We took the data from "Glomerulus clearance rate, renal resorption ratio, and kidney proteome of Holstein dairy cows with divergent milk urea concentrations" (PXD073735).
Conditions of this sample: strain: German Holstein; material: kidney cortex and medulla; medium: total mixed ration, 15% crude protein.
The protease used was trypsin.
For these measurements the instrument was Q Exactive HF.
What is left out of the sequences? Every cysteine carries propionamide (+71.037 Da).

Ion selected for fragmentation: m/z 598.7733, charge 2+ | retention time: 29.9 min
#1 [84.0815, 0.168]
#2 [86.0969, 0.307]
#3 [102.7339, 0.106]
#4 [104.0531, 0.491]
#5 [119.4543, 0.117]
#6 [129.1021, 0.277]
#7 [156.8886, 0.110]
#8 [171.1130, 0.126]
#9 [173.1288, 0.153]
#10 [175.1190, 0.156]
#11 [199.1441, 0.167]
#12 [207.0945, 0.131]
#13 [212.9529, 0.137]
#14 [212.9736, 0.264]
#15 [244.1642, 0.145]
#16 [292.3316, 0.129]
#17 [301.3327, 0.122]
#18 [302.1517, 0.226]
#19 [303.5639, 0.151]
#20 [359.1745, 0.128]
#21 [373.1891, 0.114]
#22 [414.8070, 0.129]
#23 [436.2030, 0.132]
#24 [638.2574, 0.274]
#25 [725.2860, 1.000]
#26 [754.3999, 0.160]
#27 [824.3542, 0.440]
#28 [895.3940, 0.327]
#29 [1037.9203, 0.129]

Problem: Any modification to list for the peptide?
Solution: None to report.

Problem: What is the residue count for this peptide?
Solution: It contains 11 residues.

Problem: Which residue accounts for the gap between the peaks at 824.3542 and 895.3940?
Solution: The difference is 71.0398, which corresponds to alanine (A), residue mass 71.0371.

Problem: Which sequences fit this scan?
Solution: {"LGMAVSSDSCR": "99%"}

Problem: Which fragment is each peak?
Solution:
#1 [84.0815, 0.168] [n/a]
#2 [86.0969, 0.307] [immonium L/I]
#3 [102.7339, 0.106] [n/a]
#4 [104.0531, 0.491] [immonium M]
#5 [119.4543, 0.117] [n/a]
#6 [129.1021, 0.277] [n/a]
#7 [156.8886, 0.110] [n/a]
#8 [171.1130, 0.126] [b2]
#9 [173.1288, 0.153] [n/a]
#10 [175.1190, 0.156] [y1]
#11 [199.1441, 0.167] [n/a]
#12 [207.0945, 0.131] [n/a]
#13 [212.9529, 0.137] [n/a]
#14 [212.9736, 0.264] [n/a]
#15 [244.1642, 0.145] [n/a]
#16 [292.3316, 0.129] [n/a]
#17 [301.3327, 0.122] [n/a]
#18 [302.1517, 0.226] [b3]
#19 [303.5639, 0.151] [n/a]
#20 [359.1745, 0.128] [int. GMAV]
#21 [373.1891, 0.114] [b4]
#22 [414.8070, 0.129] [n/a]
#23 [436.2030, 0.132] [y3]
#24 [638.2574, 0.274] [y5]
#25 [725.2860, 1.000] [y6]
#26 [754.3999, 0.160] [n/a]
#27 [824.3542, 0.440] [y7]
#28 [895.3940, 0.327] [y8]
#29 [1037.9203, 0.129] [n/a]

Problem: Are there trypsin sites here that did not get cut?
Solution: No site was missed.